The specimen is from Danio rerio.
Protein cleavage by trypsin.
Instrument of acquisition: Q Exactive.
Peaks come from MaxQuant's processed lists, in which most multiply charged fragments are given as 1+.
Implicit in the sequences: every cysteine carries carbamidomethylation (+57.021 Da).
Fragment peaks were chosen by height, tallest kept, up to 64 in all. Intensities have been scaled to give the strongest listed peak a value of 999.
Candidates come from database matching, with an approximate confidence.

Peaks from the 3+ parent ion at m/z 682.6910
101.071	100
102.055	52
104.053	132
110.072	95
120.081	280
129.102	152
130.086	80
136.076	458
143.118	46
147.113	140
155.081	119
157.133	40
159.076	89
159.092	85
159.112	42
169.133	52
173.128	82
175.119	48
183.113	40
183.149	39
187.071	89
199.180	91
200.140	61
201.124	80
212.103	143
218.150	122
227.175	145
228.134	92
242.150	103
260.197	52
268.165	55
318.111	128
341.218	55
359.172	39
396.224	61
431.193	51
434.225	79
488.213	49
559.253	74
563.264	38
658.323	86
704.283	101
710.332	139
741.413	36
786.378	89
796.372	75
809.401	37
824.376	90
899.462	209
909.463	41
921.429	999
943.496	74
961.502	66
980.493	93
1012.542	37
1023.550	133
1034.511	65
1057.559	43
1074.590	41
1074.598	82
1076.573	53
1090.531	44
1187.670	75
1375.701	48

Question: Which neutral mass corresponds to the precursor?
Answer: In daltons, 2045.051, from (m/z − 1.00728) × 3.

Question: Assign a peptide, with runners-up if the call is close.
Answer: DAMLQVQLLIPNFETDAK
Probability correct: 99%

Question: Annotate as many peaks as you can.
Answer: 921.429 y8; 120.081 immonium F; 899.462 b8; 129.102 y1-H2O; 227.175 internal-LL; 212.103 internal-PN; 147.113 y1; 710.332 y6; 104.053 immonium M; 318.111 b3; 218.150 y2; 242.150 internal-LQ; 704.283 internal-PNFETD; 101.071 immonium Q; 228.134 internal-QV; 199.180 internal-LL-CO; 824.376 y7; 187.071 b2; 159.076 a2; 786.378 b7; 658.323 b6; 130.086 y1-NH3; 201.124 y2-NH3; 434.225 y4; 559.253 b5; 1034.511 y9; 200.140 y2-H2O; 341.218 internal-LQV; 102.055 immonium E; 431.193 b4; 488.213 internal-PNFE; 359.172 internal-PNF; 563.264 y5; 1012.542 b9

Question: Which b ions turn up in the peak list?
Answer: b2, b3, b4, b5, b6, b7, b8 and b9.

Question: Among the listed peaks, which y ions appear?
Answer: y1, y2, y4, y5, y6, y7, y8 and y9.

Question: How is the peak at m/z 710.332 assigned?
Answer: The signal at m/z 710.332 corresponds to y6, namely the last 6 residues (FETDAK), charge 1+.

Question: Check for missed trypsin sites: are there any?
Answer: It has none.